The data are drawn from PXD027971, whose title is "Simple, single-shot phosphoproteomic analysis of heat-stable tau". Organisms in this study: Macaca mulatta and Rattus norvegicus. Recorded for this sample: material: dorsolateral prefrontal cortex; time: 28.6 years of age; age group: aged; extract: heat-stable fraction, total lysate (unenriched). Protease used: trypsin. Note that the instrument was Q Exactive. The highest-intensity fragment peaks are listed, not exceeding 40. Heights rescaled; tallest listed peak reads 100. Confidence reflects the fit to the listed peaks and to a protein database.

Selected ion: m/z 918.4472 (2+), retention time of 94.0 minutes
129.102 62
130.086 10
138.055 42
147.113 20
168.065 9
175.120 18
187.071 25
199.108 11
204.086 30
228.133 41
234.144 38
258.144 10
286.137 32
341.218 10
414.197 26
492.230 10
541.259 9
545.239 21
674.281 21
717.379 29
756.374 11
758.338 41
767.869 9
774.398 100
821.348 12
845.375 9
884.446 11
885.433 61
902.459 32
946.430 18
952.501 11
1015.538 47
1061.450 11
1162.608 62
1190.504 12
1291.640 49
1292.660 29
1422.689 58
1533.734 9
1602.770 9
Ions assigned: 129.102 = y1-18, 130.086 = y1-17, 147.113 = y1, 187.071 = b2, 228.133 = int VQ, 234.144 = y2, 258.144 = a3, 286.137 = b3, 414.197 = b4, 492.230 = y4, 545.239 = b5, 674.281 = b6, 717.379 = y6, 774.398 = y7, 821.348 = b7, 884.446 = y8-18, 885.433 = y8-17, 902.459 = y8, 1015.538 = y9, 1162.608 = y10, 1291.640 = y11, 1422.689 = y12, 1533.734 = y13-17
Call: ADVQMEFIQGPKEESK [very high, 99%]
PTMs: none
Chemical formula: C79H126N20O28S
Measured neutral mass: 1834.880 Da
Stretches of unproven order: A1-D2, P11-K12